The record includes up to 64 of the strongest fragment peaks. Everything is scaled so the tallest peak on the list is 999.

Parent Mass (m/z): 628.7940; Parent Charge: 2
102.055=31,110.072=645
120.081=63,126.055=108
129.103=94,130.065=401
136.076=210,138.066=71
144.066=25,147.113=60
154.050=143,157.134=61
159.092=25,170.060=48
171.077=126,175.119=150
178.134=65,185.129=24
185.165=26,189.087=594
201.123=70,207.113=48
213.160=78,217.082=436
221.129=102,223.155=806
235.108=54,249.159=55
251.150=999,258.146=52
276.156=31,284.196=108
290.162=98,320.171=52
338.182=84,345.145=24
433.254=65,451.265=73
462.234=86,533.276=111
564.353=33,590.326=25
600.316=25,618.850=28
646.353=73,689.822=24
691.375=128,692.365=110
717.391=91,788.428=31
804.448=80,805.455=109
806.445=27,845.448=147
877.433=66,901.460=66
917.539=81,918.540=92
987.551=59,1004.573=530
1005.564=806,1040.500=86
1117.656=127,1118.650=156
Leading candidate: no reliable match
Observed mass: 1255.573 Da

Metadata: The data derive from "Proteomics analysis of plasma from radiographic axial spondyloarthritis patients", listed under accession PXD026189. Derived from Homo sapiens. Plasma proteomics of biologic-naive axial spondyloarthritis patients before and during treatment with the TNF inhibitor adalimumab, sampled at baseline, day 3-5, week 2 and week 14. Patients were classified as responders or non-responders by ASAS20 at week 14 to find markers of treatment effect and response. Conditions of this sample: material: depleted plasma; treatment: adalimumab; clinical group: axial spondyloarthritis, non-responder. The enzyme used for digestion was trypsin. Note that the instrument was Q Exactive HF.